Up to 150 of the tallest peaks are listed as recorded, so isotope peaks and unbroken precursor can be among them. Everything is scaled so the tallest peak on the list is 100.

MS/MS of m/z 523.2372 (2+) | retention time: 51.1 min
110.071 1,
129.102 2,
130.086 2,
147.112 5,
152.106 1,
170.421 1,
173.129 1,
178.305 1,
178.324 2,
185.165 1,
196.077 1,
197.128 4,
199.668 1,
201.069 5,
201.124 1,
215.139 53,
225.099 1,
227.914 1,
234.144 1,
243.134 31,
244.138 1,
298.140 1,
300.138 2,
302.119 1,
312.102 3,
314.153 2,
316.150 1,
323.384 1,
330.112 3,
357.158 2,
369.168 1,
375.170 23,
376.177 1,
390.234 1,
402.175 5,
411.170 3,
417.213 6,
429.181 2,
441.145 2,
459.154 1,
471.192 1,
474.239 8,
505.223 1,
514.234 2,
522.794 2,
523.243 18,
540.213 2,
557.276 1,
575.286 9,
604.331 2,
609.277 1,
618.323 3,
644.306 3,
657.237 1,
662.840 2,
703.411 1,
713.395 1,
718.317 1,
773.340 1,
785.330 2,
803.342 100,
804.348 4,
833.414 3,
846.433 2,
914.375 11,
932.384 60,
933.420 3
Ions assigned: 147.11: y1, 375.17: y2, 474.24: y3, 575.29: y4, 803.34: y5, 402.18: y5(2+), 932.38: y6, 243.13: b2, 471.19: b3, 129.10: y1-H2O, 130.09: y1-NH3, 357.16: y2-H2O, 557.28: y4-H2O, 785.33: y5-H2O, 914.38: y6-H2O, 215.14: a2, 514.23: precursor-H2O(2+), 523.24: precursor(2+), 173.13: int. TV-CO, 201.12: int. TV, 302.12: int. C(+125.05)T-CO, 312.10: int. C(+125.05)T-H2O, 330.11: int. C(+125.05)T, 411.17: int. C(+125.05)TV-H2O, 429.18: int. C(+125.05)TV, 441.15: int. EC(+125.05)T-H2O, 459.15: int. EC(+125.05)T, 657.24: int. C(+125.05)TVC(+125.05), 244.14: b2 13C, 376.18: y2 13C, 804.35: y5 13C
Interpretation: LEC(+125.05)TVC(+125.05)K
Confidence: firm
Calculated monoisotopic mass: 1044.4620 Da
Explained intensity: 86%
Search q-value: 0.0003
Measured neutral mass: 1044.460 Da
Residues the ladder does not order: none

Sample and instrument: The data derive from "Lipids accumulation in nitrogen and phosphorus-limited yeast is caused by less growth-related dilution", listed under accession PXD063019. Organisms in this study: Yarrowia lipolytica and Rhodotorula toruloides. The study tests whether lipid accumulation in nitrogen- or phosphorus-limited oleaginous yeasts comes from higher lipid biosynthetic flux or from less dilution by growth, using 13C-glucose tracing and quantitative proteomics in Rhodotorula toruloides and Yarrowia lipolytica. These runs are label-free, absolute-quantification proteomics of R. toruloides lysate spiked with the UPS2 standard and fractionated by reverse-phase HPLC. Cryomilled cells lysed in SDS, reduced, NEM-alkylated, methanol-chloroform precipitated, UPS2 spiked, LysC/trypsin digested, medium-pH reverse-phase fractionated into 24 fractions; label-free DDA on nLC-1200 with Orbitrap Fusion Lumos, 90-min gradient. Recorded for this sample: strain: IFO0880; material: cells; method: label-free data-dependent acquisition, Orbitrap Fusion Lumos. Cleavage enzyme: trypsin. Fragment ions were generated by HCD.